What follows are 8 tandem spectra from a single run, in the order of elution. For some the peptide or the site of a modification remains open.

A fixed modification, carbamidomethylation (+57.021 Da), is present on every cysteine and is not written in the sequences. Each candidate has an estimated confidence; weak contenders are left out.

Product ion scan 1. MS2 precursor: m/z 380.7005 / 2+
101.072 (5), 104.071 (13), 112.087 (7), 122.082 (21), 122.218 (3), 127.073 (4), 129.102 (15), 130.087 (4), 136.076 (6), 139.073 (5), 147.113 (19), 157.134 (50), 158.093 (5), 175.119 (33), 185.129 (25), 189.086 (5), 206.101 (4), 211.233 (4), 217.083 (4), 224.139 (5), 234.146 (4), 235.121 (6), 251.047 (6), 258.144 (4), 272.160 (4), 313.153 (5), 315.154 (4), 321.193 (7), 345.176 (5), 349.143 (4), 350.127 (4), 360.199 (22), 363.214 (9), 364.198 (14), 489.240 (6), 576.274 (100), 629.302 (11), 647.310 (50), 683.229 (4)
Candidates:
1) LASEGQR [90%]
Elemental formula: C30H53N11O12
Explained intensity: 65%
Bond coverage: 5 of 6
Fragment ions:
101.072 5 imm. Q
104.071 13 none
112.087 7 imm. R-NH3
122.082 21 none
122.218 3 none
127.073 4 none
129.102 15 none
130.087 4 none
136.076 6 none
139.073 5 none
147.113 19 none
157.134 50 a2
158.093 5 y1-NH3
175.119 33 y1
185.129 25 b2
189.086 5 SE-CO internal
206.101 4 none
211.233 4 none
217.083 4 SE internal
224.139 5 none
234.146 4 none
235.121 6 none
251.047 6 none
258.144 4 none
272.160 4 b3
313.153 5 none
315.154 4 y6-H2O++
321.193 7 none
345.176 5 none
349.143 4 none
350.127 4 none
360.199 22 y3
363.214 9 none
364.198 14 none
489.240 6 y4
576.274 100 y5
629.302 11 y6-H2O
647.310 50 y6
683.229 4 none

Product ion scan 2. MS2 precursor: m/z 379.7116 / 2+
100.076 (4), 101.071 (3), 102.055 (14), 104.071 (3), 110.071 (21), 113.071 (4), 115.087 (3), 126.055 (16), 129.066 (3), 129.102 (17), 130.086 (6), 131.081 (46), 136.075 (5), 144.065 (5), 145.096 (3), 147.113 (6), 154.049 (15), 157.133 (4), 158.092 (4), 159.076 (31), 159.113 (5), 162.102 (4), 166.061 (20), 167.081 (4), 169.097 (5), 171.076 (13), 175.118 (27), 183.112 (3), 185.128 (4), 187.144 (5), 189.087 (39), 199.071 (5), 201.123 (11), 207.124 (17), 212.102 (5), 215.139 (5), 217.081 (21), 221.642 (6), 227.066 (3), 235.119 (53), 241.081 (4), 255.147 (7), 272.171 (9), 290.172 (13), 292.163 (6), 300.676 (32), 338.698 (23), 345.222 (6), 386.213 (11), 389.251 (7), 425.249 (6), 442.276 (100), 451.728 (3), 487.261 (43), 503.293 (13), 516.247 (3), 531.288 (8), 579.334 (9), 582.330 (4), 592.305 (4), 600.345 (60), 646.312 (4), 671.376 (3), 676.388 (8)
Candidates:
1) SALTNPR [95%]
Elemental formula: C31H55N11O11
Explained intensity: 33%
Bond coverage: 6 of 6
Fragment ions:
100.076 4 none
101.071 3 none
102.055 14 none
104.071 3 none
110.071 21 none
113.071 4 none
115.087 3 none
126.055 16 none
129.066 3 none
129.102 17 none
130.086 6 none
131.081 46 a2
136.075 5 none
144.065 5 none
145.096 3 none
147.113 6 none
154.049 15 none
157.133 4 none
158.092 4 y1-NH3
159.076 31 b2
159.113 5 none
162.102 4 none
166.061 20 none
167.081 4 none
169.097 5 none
171.076 13 none
175.118 27 y1
183.112 3 none
185.128 4 none
187.144 5 none
189.087 39 none
199.071 5 none
201.123 11 none
207.124 17 none
212.102 5 none
215.139 5 none
217.081 21 none
221.642 6 none
227.066 3 none
235.119 53 none
241.081 4 none
255.147 7 y2-NH3
272.171 9 y2
290.172 13 none
292.163 6 y5-NH3++
300.676 32 y5++
338.698 23 none
345.222 6 none
386.213 11 y3
389.251 7 none
425.249 6 none
442.276 100 none
451.728 3 none
487.261 43 y4
503.293 13 none
516.247 3 none
531.288 8 none
579.334 9 none
582.330 4 y5-H2O
592.305 4 none
600.345 60 y5
646.312 4 none
671.376 3 y6
676.388 8 none
Likely also present: SEEDPHPAVR/3 at m/z 379.52, with b2 217.081, y3 345.222, y4 442.276, y5 579.334, y6 676.388

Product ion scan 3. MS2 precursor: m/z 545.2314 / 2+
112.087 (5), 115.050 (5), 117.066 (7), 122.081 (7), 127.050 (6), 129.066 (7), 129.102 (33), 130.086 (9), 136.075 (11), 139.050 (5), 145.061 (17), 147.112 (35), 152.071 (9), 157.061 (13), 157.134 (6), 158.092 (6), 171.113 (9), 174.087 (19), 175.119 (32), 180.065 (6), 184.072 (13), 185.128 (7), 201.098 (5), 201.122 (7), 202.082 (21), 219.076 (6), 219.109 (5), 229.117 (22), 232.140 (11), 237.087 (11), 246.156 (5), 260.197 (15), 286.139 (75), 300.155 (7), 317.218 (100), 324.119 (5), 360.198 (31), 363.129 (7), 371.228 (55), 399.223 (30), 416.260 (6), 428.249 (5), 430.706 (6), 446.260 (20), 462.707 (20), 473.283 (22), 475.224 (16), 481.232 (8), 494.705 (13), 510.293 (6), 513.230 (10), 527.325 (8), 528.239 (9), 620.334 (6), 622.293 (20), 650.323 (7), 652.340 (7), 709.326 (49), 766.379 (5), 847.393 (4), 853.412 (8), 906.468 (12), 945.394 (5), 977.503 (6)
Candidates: no peptide assigned

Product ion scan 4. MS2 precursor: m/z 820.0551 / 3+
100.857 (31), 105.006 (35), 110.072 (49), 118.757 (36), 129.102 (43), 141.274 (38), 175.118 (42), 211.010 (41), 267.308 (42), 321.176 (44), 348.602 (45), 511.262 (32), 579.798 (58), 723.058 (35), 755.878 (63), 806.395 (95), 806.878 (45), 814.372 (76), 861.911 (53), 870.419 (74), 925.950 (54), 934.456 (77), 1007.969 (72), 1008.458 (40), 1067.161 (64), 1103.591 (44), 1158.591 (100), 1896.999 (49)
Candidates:
1) IGSGEM(+15.99)QQTASGHPNTPDVTLSSK [90%]
Elemental formula: C100H164N30O40S
Explained intensity: 58%
Bond coverage: 7 of 23
Fragment ions:
100.857 31 none
105.006 35 none
110.072 49 imm. H
118.757 36 none
129.102 43 y1-H2O
141.274 38 none
175.118 42 none
211.010 41 none
267.308 42 none
321.176 44 y3
348.602 45 none
511.262 32 none
579.798 58 y11++
723.058 35 none
755.878 63 y15++
806.395 95 y16++
806.878 45 none
814.372 76 precursor-NH3+++
861.911 53 y17-NH3++
870.419 74 y17++
925.950 54 y18-NH3++
934.456 77 y18++
1007.969 72 y19++
1008.458 40 none
1067.161 64 none
1103.591 44 none
1158.591 100 y11
1896.999 49 none

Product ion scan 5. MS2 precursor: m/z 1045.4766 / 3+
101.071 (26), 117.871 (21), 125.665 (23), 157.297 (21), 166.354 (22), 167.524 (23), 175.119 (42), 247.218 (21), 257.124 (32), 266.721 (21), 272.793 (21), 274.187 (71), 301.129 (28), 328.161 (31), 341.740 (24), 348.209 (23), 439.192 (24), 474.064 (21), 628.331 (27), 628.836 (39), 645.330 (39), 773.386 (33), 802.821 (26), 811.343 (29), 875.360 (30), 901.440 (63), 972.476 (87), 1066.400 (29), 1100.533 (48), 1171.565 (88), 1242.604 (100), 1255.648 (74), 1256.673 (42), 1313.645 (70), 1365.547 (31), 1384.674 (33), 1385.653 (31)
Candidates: no peptide assigned

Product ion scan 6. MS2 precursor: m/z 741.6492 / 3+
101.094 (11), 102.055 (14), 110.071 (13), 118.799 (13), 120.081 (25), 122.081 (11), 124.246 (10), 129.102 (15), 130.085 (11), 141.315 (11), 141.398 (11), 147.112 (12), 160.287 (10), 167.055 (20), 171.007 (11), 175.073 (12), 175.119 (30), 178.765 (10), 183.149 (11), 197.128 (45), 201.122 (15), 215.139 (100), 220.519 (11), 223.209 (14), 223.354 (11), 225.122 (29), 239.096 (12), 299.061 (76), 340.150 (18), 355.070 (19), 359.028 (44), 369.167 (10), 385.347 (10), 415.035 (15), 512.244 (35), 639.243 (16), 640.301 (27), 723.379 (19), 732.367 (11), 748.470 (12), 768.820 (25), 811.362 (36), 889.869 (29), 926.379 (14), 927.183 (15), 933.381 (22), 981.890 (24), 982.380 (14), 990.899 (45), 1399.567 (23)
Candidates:
1) EIDSGGGAHGGPDFDGNGASSYR [90%]
Elemental formula: C91H131N29O37
Explained intensity: 51%
Bond coverage: 10 of 22
Fragment ions:
101.094 11 none
102.055 14 a1
110.071 13 imm. H
118.799 13 none
120.081 25 imm. F
122.081 11 none
124.246 10 none
129.102 15 none
130.085 11 none
141.315 11 none
141.398 11 none
147.112 12 none
160.287 10 none
167.055 20 none
171.007 11 none
175.073 12 none
175.119 30 y1
178.765 10 none
183.149 11 none
197.128 45 none
201.122 15 none
215.139 100 a2
220.519 11 none
223.209 14 none
223.354 11 none
225.122 29 b2-H2O
239.096 12 none
299.061 76 none
340.150 18 b3-H2O
355.070 19 none
359.028 44 none
369.167 10 y7-NH3++
385.347 10 none
415.035 15 none
512.244 35 y4
639.243 16 none
640.301 27 y6
723.379 19 none
732.367 11 none
748.470 12 none
768.820 25 y15++
811.362 36 y8
889.869 29 y19++
926.379 14 y9
927.183 15 none
933.381 22 y20++
981.890 24 y21-H2O++
982.380 14 y21-NH3++
990.899 45 y21++
1399.567 23 y14

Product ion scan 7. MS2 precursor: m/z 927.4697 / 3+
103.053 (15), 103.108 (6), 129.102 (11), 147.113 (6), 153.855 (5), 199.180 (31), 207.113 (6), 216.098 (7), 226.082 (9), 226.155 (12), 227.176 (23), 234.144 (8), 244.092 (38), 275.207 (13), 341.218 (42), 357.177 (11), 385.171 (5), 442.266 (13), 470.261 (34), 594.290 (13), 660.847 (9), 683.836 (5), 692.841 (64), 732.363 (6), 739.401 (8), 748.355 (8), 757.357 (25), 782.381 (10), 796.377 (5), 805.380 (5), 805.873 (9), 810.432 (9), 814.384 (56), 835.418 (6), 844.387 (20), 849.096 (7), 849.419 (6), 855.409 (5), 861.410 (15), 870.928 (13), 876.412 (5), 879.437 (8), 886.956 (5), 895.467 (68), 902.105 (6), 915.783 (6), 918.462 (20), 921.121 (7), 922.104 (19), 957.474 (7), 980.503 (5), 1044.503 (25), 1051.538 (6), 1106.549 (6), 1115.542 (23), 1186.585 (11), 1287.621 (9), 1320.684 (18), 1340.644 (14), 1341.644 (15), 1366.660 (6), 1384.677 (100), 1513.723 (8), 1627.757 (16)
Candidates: no confident match

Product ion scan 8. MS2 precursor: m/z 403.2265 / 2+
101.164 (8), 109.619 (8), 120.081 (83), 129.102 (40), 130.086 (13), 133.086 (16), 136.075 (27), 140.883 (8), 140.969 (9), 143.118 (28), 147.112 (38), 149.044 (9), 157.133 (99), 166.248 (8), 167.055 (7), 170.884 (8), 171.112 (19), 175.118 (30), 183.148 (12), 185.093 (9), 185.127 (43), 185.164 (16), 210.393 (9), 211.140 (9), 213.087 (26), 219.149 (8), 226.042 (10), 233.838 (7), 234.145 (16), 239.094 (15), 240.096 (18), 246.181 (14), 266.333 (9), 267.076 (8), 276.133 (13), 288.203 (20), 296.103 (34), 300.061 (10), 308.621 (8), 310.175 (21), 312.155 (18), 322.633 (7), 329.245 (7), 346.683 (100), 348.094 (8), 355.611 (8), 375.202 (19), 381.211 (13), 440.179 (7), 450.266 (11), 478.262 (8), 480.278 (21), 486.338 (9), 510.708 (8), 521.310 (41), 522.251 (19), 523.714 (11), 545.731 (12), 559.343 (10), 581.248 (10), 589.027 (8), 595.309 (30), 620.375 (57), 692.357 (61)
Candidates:
1) LPDVFSK [95%]
Elemental formula: C38H60N8O11
Explained intensity: 34%
Bond coverage: 6 of 6
Fragment ions:
101.164 8 none
109.619 8 none
120.081 83 imm. F
129.102 40 y1-H2O
130.086 13 y1-NH3
133.086 16 none
136.075 27 none
140.883 8 none
140.969 9 none
143.118 28 none
147.112 38 y1
149.044 9 none
157.133 99 none
166.248 8 none
167.055 7 none
170.884 8 none
171.112 19 none
175.118 30 none
183.148 12 a2
185.093 9 none
185.127 43 none
185.164 16 none
210.393 9 none
211.140 9 none
213.087 26 none
219.149 8 none
226.042 10 none
233.838 7 none
234.145 16 y2
239.094 15 none
240.096 18 none
246.181 14 none
266.333 9 none
267.076 8 none
276.133 13 none
288.203 20 none
296.103 34 none
300.061 10 none
308.621 8 none
310.175 21 none
312.155 18 PDV internal
322.633 7 none
329.245 7 none
346.683 100 y6++
348.094 8 none
355.611 8 none
375.202 19 none
381.211 13 y3
440.179 7 none
450.266 11 none
478.262 8 none
480.278 21 y4
486.338 9 none
510.708 8 none
521.310 41 none
522.251 19 none
523.714 11 none
545.731 12 none
559.343 10 none
581.248 10 none
589.027 8 none
595.309 30 y5
620.375 57 none
692.357 61 y6

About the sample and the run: Origin (species): Marchantia polymorpha. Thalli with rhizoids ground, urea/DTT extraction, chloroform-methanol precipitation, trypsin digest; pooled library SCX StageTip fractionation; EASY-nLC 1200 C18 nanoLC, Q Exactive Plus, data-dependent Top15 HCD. The sample: run type: fraction series; material: thallus with rhizoids; pooled conditions: Tak-1, Tak-2, Mpfer-1, Mpmri-1; extract: strong cation exchange fractionation; fraction: SCX fraction 6. Digestion protease: trypsin. Acquired on Q Exactive Plus with HCD.